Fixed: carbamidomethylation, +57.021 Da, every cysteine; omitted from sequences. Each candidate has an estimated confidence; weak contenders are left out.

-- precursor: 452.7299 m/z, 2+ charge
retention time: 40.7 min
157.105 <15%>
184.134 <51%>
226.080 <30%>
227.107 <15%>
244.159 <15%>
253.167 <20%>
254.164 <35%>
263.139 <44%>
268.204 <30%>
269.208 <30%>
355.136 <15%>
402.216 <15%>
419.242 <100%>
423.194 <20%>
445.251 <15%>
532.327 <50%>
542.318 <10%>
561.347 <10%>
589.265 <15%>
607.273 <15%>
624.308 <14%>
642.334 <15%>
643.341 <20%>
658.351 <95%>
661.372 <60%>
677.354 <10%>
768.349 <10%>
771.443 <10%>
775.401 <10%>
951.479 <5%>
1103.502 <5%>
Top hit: ENEIRPF
Confidence in the match: confident
Mods: none; Monoisotopic mass: 903.4450 Da; Precursor mass error: +0.2 ppm; Matched intensity: 46%; Backbone bonds with an ion: 5 of 6; Observed mass: 903.445 Da; Peptide ends: one end was not made by the enzyme; Order taken from the database: P6-F7
Ion assignments: y2 263.139, y3 419.242, y4 532.327, y5 661.372, y6 775.401, b5 642.334, y3-NH3 402.216, b2-H2O 226.080, b5-H2O 624.308, int RP 254.164

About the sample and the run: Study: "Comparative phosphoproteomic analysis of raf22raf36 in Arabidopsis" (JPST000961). Biological source: Arabidopsis thaliana. Digest: trypsin. Acquisition was done on TripleTOF 5600.